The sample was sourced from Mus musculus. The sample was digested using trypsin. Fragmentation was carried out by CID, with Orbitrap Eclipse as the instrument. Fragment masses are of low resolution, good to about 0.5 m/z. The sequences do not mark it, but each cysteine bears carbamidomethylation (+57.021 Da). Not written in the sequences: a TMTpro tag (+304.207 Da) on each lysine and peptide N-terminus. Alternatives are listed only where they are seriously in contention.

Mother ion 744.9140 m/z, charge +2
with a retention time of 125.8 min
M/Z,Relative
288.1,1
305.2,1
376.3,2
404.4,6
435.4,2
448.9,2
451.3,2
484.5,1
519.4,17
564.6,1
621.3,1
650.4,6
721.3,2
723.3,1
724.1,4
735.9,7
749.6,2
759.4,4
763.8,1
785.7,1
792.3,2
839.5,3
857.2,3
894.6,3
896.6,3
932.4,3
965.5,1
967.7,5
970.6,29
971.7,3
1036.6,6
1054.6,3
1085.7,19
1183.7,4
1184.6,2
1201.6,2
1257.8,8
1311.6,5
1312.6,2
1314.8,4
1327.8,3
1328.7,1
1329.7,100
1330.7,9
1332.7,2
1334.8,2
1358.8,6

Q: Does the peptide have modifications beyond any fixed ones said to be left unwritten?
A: No.

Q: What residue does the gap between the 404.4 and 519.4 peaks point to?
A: For a gap of 115.0, the match is aspartate (D), with residue mass 115.0.

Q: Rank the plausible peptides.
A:
#1 VDMVFASFIR | secure, 99%

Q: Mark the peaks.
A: {"y8+": 970.6, "y9+": 1085.7, "b2+": 519.4, "parent-H2O++": 735.9, "b1+": 404.4, "b3+": 650.4, "b7-H2O+": 1036.6, "b6+": 967.7, "b8-H2O+": 1183.7, "b9+": 1314.8, "b5+": 896.6, "y8+ 13C": 971.7, "b7+": 1054.6, "y7+": 839.5, "b8-H2O+ 13C": 1184.6, "a1+": 376.3, "y3+": 435.4}

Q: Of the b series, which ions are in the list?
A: b1, b2, b3, b5, b6, b7 and b9.

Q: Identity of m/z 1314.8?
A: m/z 1314.8 is identified as b9+, representing the first 9 residues (VDMVFASFI), charge 1+.

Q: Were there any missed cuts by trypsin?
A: Zero missed sites.